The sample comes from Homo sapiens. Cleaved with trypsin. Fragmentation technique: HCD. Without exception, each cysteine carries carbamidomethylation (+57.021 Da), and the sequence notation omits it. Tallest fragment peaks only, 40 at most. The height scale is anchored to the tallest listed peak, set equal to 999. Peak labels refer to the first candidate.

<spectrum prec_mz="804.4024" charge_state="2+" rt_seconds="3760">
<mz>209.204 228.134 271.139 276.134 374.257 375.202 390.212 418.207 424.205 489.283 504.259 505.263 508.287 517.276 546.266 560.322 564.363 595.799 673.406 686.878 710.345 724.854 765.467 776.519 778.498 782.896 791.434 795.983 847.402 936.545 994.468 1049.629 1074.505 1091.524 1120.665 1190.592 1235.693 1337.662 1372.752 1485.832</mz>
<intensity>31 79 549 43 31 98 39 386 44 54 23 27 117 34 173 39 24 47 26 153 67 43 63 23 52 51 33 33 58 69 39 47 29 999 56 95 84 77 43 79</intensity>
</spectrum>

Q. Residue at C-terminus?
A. R (arginine).

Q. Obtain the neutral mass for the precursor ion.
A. Neutral mass: 1606.790 Da; formula: (m/z − 1.00728) × 2.

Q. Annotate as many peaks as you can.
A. 508.287 [y4], 710.345 [y6 +SD], 847.402 [y7 +H], 424.205 [y7++], 994.468 [y8 +F], 1091.524 [y9 +P], 546.266 [y9++], 1190.592 [y10 +V], 595.799 [y10++], 1337.662 [y11 +F], 271.139 [b2 +[Carbamyl]-VQ], 418.207 [b3 +F], 517.276 [b4 +V], 1074.505 [y9-NH3], 724.854 [y12-NH3++], 390.212 [a3], 489.283 [a4], 276.134 [internal-QF], 375.202 [internal-QFV]

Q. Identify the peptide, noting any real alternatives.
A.
#1 [Carbamyl]-VQFVPFHSDLGYR	99%